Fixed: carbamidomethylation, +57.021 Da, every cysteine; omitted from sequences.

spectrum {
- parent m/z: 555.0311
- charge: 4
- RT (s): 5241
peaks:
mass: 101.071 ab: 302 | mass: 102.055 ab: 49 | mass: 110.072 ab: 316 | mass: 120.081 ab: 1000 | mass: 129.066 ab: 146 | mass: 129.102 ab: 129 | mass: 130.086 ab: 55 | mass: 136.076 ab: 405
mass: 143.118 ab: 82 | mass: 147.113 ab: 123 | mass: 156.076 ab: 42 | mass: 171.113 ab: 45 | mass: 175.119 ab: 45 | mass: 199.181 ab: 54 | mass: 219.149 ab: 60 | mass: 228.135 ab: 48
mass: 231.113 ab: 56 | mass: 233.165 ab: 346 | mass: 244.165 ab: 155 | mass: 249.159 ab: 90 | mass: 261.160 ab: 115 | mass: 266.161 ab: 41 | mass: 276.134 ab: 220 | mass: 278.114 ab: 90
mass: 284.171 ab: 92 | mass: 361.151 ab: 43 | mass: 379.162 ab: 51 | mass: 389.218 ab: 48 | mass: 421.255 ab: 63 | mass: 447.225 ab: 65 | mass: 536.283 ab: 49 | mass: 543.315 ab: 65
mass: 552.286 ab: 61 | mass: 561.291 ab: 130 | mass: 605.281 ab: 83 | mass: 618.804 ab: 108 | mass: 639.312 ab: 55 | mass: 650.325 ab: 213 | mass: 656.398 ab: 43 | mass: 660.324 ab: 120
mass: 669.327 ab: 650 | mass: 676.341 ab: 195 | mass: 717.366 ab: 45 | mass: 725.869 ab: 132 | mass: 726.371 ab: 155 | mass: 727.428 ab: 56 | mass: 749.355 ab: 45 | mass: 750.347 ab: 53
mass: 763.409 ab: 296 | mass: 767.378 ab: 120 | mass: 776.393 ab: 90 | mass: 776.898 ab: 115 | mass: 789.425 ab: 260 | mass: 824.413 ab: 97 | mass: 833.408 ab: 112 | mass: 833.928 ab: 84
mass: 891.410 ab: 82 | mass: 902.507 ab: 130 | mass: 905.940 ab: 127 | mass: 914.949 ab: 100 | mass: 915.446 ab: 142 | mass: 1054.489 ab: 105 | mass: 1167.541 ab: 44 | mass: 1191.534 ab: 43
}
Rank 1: GAFIYNTLTDFIREEYHK, 99%
Mods: none | Theoretical neutral mass: 2216.0902 Da | Protein match: Threonine--tRNA ligase 2, cytoplasmic (TARS3, A2RTX5) | Species: Homo sapiens | Residues whose order the peaks leave open: G1-A2, F11-Y16
Peak assignments: 120.081 [Imm-F] | 669.327 [y10(2+)] | 136.076 [Imm-Y] | 233.165 [int. FI-CO] | 110.072 [Imm-H] | 101.071 [a2] | 276.134 [b3] | 726.371 [y11(2+) M+1] | 129.066 [b2] | 915.446 [y14(2+) M+1] | 725.869 [y11(2+)] | 561.291 [y8(2+)] | 129.102 [y1-H2O] | 905.940 [y14-H2O(2+)] | 147.113 [y1] | 660.324 [y10-H2O(2+)] | 767.378 [b7] | 776.898 [y12(2+) M+1] | 261.160 [int. FI] | 833.408 [y13(2+)] | 618.804 [y9(2+)] | 914.949 [y14(2+)] | 824.413 [y13-H2O(2+)] | 284.171 [y2] | 278.114 [int. YN] | 776.393 [y12(2+)] | 552.286 [b5] | 130.086 [y1-NH3] | 750.347 [b7-NH3] | 379.162 [int. YNT] | 102.055 [Imm-E] | 389.218 [b4] | 749.355 [b7-H2O] | 361.151 [int. YNT-H2O] | 266.161 [y2-H2O]
Probable co-eluting peptide: QRYLDLILNDFVR/3 at m/z 555.64, with 175.119 [y1] | 421.255 [y3] | 536.283 [y4] | 650.325 [y5] | 676.341 [b5] | 763.409 [y6] | 789.425 [b6] | 902.507 [b7]

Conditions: Species of origin: Homo sapiens. Experimental condition: extract: whole proteome; method: triplex SILAC (light/medium/heavy), basic reversed-phase fractionation, Q Exactive; silac mix: light DMSO, medium lenalidomide 1 uM, heavy lenalidomide 10 uM; fraction: 01. The protease used was trypsin. Note that fragmentation was by HCD.